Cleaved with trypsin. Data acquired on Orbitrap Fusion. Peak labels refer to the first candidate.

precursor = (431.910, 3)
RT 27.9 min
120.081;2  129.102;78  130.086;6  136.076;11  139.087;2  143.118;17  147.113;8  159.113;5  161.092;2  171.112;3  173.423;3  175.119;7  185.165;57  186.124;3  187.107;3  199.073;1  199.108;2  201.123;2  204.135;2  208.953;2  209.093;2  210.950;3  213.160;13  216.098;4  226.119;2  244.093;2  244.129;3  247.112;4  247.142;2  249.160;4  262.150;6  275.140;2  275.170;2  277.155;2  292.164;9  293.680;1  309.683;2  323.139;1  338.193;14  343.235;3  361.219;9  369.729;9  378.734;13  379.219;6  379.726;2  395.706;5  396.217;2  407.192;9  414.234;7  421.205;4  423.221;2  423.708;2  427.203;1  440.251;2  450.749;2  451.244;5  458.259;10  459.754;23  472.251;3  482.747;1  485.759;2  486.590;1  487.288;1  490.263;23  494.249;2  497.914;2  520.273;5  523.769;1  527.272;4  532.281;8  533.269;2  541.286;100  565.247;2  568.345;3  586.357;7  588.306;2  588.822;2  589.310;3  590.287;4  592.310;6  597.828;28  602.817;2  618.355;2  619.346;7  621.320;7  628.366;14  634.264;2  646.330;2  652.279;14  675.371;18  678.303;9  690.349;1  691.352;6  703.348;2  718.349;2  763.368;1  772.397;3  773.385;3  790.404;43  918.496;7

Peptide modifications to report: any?
No, none to report.

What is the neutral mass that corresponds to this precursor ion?
Subtract 1.00728 from the m/z and multiply the result by 3: 1292.708 Da.

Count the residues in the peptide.
The peptide is 11 residues long.

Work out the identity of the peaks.
175.119 is y1+ +R; 262.150 is y2+ +S; 361.219 is y3+ +V; 490.263 is y4+ +E; 618.355 is y5+ +K; 309.683 is y5++; 675.371 is y6+ +G; 338.193 is y6++; 790.404 is y7+ +D; 395.706 is y7++; 918.496 is y8+ +K; 459.754 is y8++; 541.286 is y9++ +Y; 597.828 is y10++ +I; 213.160 is b2+ +VI; 619.346 is b5+ +YKD; 472.251 is y4-H2O+; 772.397 is y7-H2O+; 773.385 is y7-NH3+; 450.749 is y8-H2O++; 451.244 is y8-NH3++; 532.281 is y9-H2O++; 588.822 is y10-H2O++; 589.310 is y10-NH3++; 487.288 is b4-NH3+; 185.165 is a2+; 159.113 is int(VS-CO); 186.124 is int(GK); 187.107 is int(VS); 244.129 is int(KD); 249.160 is int(IY-CO); 277.155 is int(IY); 292.164 is int(YK); 407.192 is int(YKD); 414.234 is int(GKEV); 520.273 is int(IYKD); 136.076 is Imm-Y

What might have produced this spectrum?
  VIYKDGKEVSR (0.99)